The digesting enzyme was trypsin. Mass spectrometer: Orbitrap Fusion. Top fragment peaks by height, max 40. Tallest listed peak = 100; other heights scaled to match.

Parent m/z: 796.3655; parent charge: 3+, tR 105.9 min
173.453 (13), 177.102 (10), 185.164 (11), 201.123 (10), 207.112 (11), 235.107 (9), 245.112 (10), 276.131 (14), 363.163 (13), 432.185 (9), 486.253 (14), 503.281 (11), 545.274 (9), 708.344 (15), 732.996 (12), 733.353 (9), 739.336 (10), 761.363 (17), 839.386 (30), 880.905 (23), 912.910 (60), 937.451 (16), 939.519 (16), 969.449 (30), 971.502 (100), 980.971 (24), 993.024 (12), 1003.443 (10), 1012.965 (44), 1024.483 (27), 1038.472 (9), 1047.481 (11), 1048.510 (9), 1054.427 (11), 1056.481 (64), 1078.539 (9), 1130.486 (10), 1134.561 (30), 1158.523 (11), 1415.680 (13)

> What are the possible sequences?
AGFSSIM(ox)FDGSHYPIEENIEK (confident)

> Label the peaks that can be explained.
internal SI = 201.123 | internal FS-CO = 207.112 | internal FS = 235.107 | b3 = 276.131 | b4 = 363.163 | b5-H2O = 432.185 | y8++ = 486.253 | y4 = 503.281 | b6-H2O = 545.274 | y12++ = 708.344 | y6 = 761.363 | y14++ = 839.386 | y15-CH4SO++ = 880.905 | y15++ = 912.910 | y16-CH4SO++ = 937.451 | y16++ = 969.449 | y8 = 971.502 | y17-CH4SO++ = 980.971 | y17++ = 1012.965 | b19-H2O++ = 1047.481 | b19++ = 1056.481 | y9 = 1134.561 | y20++ = 1158.523 | y12 = 1415.680